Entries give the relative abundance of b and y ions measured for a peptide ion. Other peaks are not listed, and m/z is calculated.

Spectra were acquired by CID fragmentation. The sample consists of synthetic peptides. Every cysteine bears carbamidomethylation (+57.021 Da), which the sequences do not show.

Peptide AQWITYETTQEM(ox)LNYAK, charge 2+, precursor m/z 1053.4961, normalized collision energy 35
381.213 20 y3
386.182 32 b3
495.256 44 y4
499.266 15 b4
557.266 5 y9++
600.314 29 b5
608.340 20 y5
672.311 12 y11++
755.376 34 y6
763.377 22 b6
804.367 5 y13++
860.909 7 y14++
884.418 68 y7
892.420 49 b7
953.948 22 y15++
993.468 32 b8
1012.477 73 y8
1017.977 10 y16++
1094.515 15 b9
1113.525 76 y9
1214.572 85 y10
1222.574 29 b10
1343.615 100 y11
1351.616 17 b11
1498.652 20 b12
1506.678 41 y12
1607.726 68 y13
1611.736 27 b13
1720.810 15 y14
1725.779 27 b14
1888.842 22 b15
1906.889 7 y15
1959.879 10 b16

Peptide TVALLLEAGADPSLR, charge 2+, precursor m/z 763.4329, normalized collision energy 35
272.160 2 b3
288.203 2 y2
375.235 3 y3
385.245 3 b4
472.288 93 y4
498.329 6 b5
514.772 1 y10++
587.315 73 y5
611.413 12 b6
627.856 6 y12++
658.352 42 y6
663.375 6 y13++
712.909 3 y14++
715.373 100 y7
740.455 21 b7
786.410 38 y8
811.492 37 b8
868.514 25 b9
915.453 33 y9
939.551 49 b10
1028.537 23 y10
1054.578 61 b11
1141.621 8 y11
1151.631 3 b12
1238.663 3 b13
1351.747 3 b14

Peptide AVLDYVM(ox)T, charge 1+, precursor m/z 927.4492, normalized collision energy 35
267.101 2 y2
366.169 10 y3
399.224 5 b4
529.233 8 y4
562.287 38 b5
644.260 11 y5
661.356 100 b6
757.344 27 y6
808.391 76 b7

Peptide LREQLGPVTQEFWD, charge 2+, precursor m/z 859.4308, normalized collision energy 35
320.124 12 y2
399.235 5 b3
467.193 11 y3
527.294 11 b4
596.235 11 y4
626.338 14 b11++
640.378 56 b5
697.399 46 b6
699.872 38 b12++
724.294 36 y5
792.912 96 b13++
794.452 30 b7
802.889 68 y13++
825.341 47 y6
893.520 100 b8
924.410 6 y7
994.568 35 b9
1021.463 30 y8
1078.484 53 y9
1122.627 35 b10
1191.568 11 y10
1251.669 37 b11
1319.627 7 y11
1398.738 60 b12
1448.669 10 y12

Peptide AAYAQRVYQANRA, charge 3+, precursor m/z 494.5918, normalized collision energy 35
280.151 1 y5++
306.145 6 b3
331.174 3 b6++
360.199 3 y3
361.683 5 y6++
377.182 5 b4
380.709 11 b7++
431.236 9 y4
462.240 12 b8++
489.267 2 y8++
505.241 1 b5
526.270 9 b9++
553.297 20 y9++
559.295 13 y5
561.788 2 b10++
588.815 33 y10++
618.810 1 b11++
661.342 4 b6
670.347 100 y11++
705.865 5 y12++
722.358 12 y6
760.410 5 b7
821.426 1 y7

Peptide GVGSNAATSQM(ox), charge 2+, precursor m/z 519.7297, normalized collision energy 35
166.053 13 y1
214.119 2 b3
294.112 10 y2
301.151 6 b4
381.144 76 y3
415.194 13 b5
482.192 100 y4
486.231 37 b6
553.229 59 y5
557.268 70 b7
624.266 27 y6
658.315 68 b8
738.309 13 y7
745.348 8 b9
825.341 5 y8
873.406 35 b10
882.362 5 y9

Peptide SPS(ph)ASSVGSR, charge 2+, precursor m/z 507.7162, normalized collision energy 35
175.119 8 y1
185.092 44 b2
262.151 11 y2
296.656 1 y6++
319.172 69 y3
332.175 2 y7++
352.090 7 b3
415.674 26 y8++
418.241 37 y4
423.128 15 b4
464.200 79 y9++
592.305 100 y6
597.192 5 b6
663.342 48 y7
696.260 6 b7
753.281 3 b8
830.340 31 y8
840.313 3 b9

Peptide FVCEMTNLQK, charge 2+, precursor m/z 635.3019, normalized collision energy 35
247.144 12 b2
275.171 5 y2
388.255 6 y3
407.175 15 b3
502.298 16 y4
512.234 100 y8++
536.217 9 b4
561.768 5 y9++
603.346 29 y5
667.258 9 b5
734.387 27 y6
768.305 8 b6
863.429 32 y7
882.348 3 b7
995.432 7 b8
1023.460 72 y8
1122.528 3 y9
1123.491 12 b9

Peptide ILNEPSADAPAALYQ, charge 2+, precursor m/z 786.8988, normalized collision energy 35
310.140 43 y2
341.218 2 b3
423.224 19 y3
470.261 14 b4
494.261 9 y4
565.298 2 y5
567.314 1 b5
654.346 5 b6
662.351 72 y6
725.383 12 b7
733.388 29 y7
840.410 25 b8
848.415 13 y8
911.447 59 b9
919.452 5 y9
1008.500 2 b10
1079.537 18 b11
1103.537 30 y11
1150.574 52 b12
1232.579 6 y12
1263.658 100 b13
1426.721 49 b14

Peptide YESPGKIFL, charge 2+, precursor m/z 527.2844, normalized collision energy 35
279.170 13 y2
293.113 58 b2
337.715 4 y6++
380.145 30 b3
381.231 11 y7++
392.254 3 y3
445.753 2 y8++
461.737 61 b8++
477.198 10 b4
520.349 1 y4
577.371 4 y5
662.314 5 b6
674.424 37 y6
761.456 100 y7
775.398 19 b7
890.498 1 y8
922.467 21 b8

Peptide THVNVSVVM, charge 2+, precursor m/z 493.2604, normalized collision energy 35
150.058 11 y1
249.127 31 y2
348.195 2 y3
369.201 11 b7++
418.735 100 b8++
435.227 10 y4
452.225 2 b4
551.294 11 b5
638.326 3 b6
737.394 56 b7
836.462 54 b8

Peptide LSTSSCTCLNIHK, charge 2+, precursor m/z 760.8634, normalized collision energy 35
284.172 21 y2
389.203 9 b4
397.256 12 y3
443.234 6 y7++
476.235 9 b5
511.299 39 y4
523.250 9 y8++
566.766 15 y9++
610.282 48 y10++
624.383 21 y5
636.266 3 b6
660.805 100 y11++
687.811 21 b12++
704.321 45 y12++
737.313 15 b7
784.413 27 y6
885.461 48 y7
1010.428 12 b9
1045.492 36 y8
1124.471 12 b10
1132.524 36 y9
1219.556 24 y10
1237.555 24 b11
1320.604 9 y11
1374.614 27 b12

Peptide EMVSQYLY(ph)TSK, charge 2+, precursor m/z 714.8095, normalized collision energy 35
234.145 3 y2
261.090 8 b2
335.193 22 y3
360.159 9 b3
427.688 1 y6++
447.191 2 b4
491.718 4 y7++
535.234 48 y8++
575.249 8 b5
578.222 61 y4
584.768 35 y9++
650.288 3 y10++
691.306 52 y5
738.313 5 b6
851.397 10 b7
854.370 99 y6
982.428 7 y7
1069.460 100 y8
1094.426 9 b8
1168.529 19 y9
1195.474 2 b9
1282.506 4 b10